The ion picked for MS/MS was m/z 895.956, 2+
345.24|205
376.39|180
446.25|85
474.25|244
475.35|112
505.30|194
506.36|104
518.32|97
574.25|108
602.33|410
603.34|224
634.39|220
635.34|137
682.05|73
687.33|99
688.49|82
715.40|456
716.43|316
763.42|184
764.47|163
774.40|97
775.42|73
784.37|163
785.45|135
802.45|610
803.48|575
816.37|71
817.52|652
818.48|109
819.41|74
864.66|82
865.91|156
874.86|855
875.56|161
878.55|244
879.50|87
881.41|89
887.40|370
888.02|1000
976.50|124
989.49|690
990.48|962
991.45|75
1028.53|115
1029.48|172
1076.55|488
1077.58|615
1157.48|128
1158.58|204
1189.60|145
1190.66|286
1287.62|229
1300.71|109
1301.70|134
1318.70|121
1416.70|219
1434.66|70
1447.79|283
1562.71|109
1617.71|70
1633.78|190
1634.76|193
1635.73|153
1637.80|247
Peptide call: [+229.1629]-DEQLSPEEEEK[+229.1629]
Est. probability: 99%
Mods: a TMT 6/10/11-plex tag on the N-terminus and a TMT 6/10/11-plex tag on K11 | Elemental formula: C70[13C]8H125N15[15N]2O30 | Monoisotopic mass: 1789.8987 Da | Explained intensity: 35% | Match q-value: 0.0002 | Measured neutral mass: 1789.897 Da | Order taken from the database: P6-E7
Assigned peaks: b1 345.24, y1 376.39, a2 446.25, b2 474.25, y2 505.30, a3 574.25, b3 602.33, y3 634.39, a4 687.33, b4 715.40, y4 763.42, a5 774.40, b5-H2O 784.37, b5 802.45, b6-H2O 881.41, prec-H2O++ 887.40, y6 989.49, b7 1028.53, y7 1076.55, b8 1157.48, y8 1189.60, y9-NH3 1300.71

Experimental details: Taxon: Homo sapiens. Sample details: fraction: 2. The peptides come from proteins digested with trypsin. Spectra were acquired by CID fragmentation; the instrument was Orbitrap Fusion Lumos. Fragment masses are of low resolution, good to about 0.5 m/z.